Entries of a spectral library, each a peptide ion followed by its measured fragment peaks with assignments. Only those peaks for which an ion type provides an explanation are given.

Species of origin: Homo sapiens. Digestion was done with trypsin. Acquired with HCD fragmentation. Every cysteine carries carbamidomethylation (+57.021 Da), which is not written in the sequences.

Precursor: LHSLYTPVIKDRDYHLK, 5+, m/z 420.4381
110.072 [41] <H immonium>
129.103 [36] <y1-H2O>
130.087 [22] <y1-NH3>
136.077 [100] <Y immonium>
147.114 [25] <y1>
169.135 [43] <int PV-CO>
173.129 [25] <int SL-CO>
197.129 [24] <int PV>
201.125 [16] <int SL>
223.156 [16] <a2>
251.151 [50] <b2>
260.198 [14] <y2>
320.173 [18] <b3-H2O>
338.184 [27] <b3>
433.257 [24] <b4-H2O>
451.269 [23] <b4>
461.932 [74] <y11³⁺>
464.738 [14] <y7-H2O²⁺>
594.333 [49] <y9²⁺>
614.332 [27] <b5>
643.868 [41] <y10²⁺>
Assignment confidence: 0.99

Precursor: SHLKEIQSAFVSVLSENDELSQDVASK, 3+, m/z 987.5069
120.082 [42] <F immonium>
147.113 [18] <y1>
225.099 [28] <b2>
234.146 [36] <y2>
286.141 [55] <int DVA>
305.184 [69] <y3>
338.184 [18] <b3>
497.773 [20] <b9²⁺>
519.282 [25] <y5>
571.307 [42] <b10²⁺>
620.840 [38] <b11²⁺>
647.339 [21] <y6>
655.351 [92] <b12-H2O²⁺>
664.356 [35] <b12²⁺>
704.887 [41] <b13-H2O²⁺>
705.389 [43] <b13-H2O²⁺ iso1>
734.371 [65] <y7>
836.463 [19] <b7>
847.462 [30] <y8>
976.502 [27] <y9>
994.531 [25] <b9>
1091.522 [26] <y10>
1141.609 [25] <b10>
1205.573 [51] <y11>
1240.673 [30] <b11>
1334.612 [27] <y12>
1421.647 [100] <y13>
1534.733 [51] <y14>
Assignment confidence: 0.99

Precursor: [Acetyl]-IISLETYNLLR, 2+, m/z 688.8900
102.055 [7] <E immonium>
128.107 [81] <a1>
136.076 [33] <Y immonium>
173.129 [13] <int IS-CO>
175.119 [22] <y1>
201.124 [16] <int IS>
241.191 [65] <a2>
269.185 [16] <b2>
338.208 [19] <b3-H2O>
356.218 [11] <b3>
678.391 [7] <y5>
779.441 [22] <y6>
908.483 [27] <y7>
1021.571 [18] <y8>
1108.599 [100] <y9>
1221.674 [7] <y10>
Assignment confidence: 0.99